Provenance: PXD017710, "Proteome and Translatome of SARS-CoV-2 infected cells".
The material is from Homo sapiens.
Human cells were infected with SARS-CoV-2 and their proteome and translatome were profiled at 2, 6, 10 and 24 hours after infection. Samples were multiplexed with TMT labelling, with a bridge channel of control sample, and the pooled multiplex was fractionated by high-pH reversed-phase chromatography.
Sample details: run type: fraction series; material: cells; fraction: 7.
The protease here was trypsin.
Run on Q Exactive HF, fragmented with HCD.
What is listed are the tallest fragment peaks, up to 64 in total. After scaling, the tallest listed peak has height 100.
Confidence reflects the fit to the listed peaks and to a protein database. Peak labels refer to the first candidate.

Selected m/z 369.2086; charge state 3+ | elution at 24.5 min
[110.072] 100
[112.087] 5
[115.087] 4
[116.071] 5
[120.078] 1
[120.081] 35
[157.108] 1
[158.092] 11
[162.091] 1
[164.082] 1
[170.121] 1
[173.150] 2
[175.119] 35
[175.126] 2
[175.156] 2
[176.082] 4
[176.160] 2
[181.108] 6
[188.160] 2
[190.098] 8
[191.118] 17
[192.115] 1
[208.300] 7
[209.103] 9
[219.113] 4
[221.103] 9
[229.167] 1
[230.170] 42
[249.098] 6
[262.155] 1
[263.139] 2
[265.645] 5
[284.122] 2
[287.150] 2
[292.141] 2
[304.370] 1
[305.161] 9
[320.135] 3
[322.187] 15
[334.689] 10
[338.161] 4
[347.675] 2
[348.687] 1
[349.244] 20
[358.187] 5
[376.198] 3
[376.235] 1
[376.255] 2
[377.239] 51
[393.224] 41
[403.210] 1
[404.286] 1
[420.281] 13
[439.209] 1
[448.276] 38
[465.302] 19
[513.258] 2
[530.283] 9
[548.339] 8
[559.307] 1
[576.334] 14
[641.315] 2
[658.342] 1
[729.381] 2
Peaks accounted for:
175.12 y1 +R
322.19 y2 +F
393.22 y3 +A
530.28 y4 +H
265.65 y4 2+
658.34 y5 +Q
729.38 y6 +A
377.24 b1 +(tmt)-F
448.28 b2 +A
576.33 b3 +Q
157.11 y1-H2O
158.09 y1-NH3
305.16 y2-NH3
376.20 y3-NH3
513.26 y4-NH3
641.32 y5-NH3
559.31 b3-NH3
348.69 b4-NH3 2+
349.24 a1
420.28 a2
548.34 a3
181.11 internal HA-CO
191.12 internal AF-CO
209.10 internal HA
219.11 internal AF
110.07 imm H
112.09 imm R-NH3
120.08 imm F
230.17 whole tag
Proposed peptide: (tmt)-FAQHAFR (confidence 0.99)
PTMs: a TMT 6/10/11-plex tag on the N-terminus
Molecular formula: C49[13C]4H77N14[15N]O11
Precursor mass error: +0.7 ppm
Share of listed intensity explained: 81%
Bond coverage: 6 of 6
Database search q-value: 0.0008